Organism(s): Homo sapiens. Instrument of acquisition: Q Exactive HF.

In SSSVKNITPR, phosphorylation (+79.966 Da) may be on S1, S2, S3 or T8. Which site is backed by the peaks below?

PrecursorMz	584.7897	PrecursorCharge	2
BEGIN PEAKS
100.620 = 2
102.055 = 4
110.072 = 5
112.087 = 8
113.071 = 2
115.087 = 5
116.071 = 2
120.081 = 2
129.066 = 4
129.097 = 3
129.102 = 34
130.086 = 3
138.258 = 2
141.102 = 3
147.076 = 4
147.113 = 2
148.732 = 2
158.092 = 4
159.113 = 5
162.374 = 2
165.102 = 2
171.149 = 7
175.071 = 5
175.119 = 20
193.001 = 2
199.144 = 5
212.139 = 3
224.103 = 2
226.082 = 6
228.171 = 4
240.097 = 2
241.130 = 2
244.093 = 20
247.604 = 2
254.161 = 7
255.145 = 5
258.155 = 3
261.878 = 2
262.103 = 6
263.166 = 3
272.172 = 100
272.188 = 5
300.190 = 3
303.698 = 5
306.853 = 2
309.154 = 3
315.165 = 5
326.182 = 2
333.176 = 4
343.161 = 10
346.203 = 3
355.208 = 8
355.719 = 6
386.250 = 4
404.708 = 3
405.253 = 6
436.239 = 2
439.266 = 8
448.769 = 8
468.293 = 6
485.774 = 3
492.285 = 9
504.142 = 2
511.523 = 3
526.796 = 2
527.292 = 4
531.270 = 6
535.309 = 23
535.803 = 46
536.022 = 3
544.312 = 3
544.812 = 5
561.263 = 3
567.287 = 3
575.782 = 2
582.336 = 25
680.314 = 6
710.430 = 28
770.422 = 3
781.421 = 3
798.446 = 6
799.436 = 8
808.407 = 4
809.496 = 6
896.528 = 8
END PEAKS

The modification is on T8: SSSVKNIT(ph)PR. Ion(s) b3 at 262.103, y5 at 680.314 and y6 at 808.407: match for T8, no match for S3. Agreement with b2 at 175.071, b3 at 262.103 and y5 at 680.314 is found for T8 but not for S2. Fits T8, not S1: b2 at 175.071, b3 at 262.103 and y5 at 680.314.

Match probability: 99%
Assigned peaks:
112.087,imm. R-NH3
147.076,a2
158.092,y1-NH3
175.071,b2
175.119,y1
228.171,internal VK
244.093,b3-H2O
254.161,y2-H2O
255.145,y2-NH3
262.103,b3
272.172,y2
343.161,b4-H2O
355.208,y3-H3PO4
355.719,y6-H3PO4++
404.708,y6++
405.253,y7-H3PO4++
448.769,y8-H3PO4++
468.293,y4-H3PO4
492.285,y9-H3PO4++
535.803,p-H3PO4++
575.782,p-H2O++
582.336,y5-H3PO4
680.314,y5
710.430,y6-H3PO4
799.436,b8-H3PO4
808.407,y6
809.496,y7-H3PO4
896.528,y8-H3PO4